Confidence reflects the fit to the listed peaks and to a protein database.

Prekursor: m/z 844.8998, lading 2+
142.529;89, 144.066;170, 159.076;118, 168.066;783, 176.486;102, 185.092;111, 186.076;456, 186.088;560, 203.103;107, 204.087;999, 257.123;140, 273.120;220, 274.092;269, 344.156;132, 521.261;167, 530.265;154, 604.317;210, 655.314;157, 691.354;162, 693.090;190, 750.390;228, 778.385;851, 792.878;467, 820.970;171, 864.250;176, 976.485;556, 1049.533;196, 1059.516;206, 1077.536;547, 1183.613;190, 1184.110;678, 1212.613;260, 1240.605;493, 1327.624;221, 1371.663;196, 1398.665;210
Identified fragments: 604.317 b5 | 691.354 b6 +S | 778.385 b7 +S | 976.485 b9 +PT | 1077.536 b10 +T | 1240.605 b11 +Y | 1327.624 b12 +S | 1398.665 b13 +A | 159.076 y2-H2O | 273.120 y3-H2O | 344.156 y4-H2O | 1059.516 b10-H2O | 530.265 b10-H2O++ | 655.314 b12-H2O++ | 750.390 a7 | 1049.533 a10 | 257.123 ANA internal
Candidate sequences:
* LGNRYSSPTTYSANAS | 0.99
Modified residues: none
Precursor mass error: +2.9 ppm
Explained intensity: 44%
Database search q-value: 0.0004
Protein match: SEC24 homolog B, COPII coat complex component (Sec24b, Q80ZX0)
Protein positions: 144-159
Organism: Mus musculus
Residues the ladder does not order: L1-Y5, P8-T9, N14-S16

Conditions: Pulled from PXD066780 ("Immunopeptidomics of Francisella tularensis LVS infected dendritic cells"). Digestion: none; peptides measured without protease treatment. What were the spectra measured on? Q Exactive.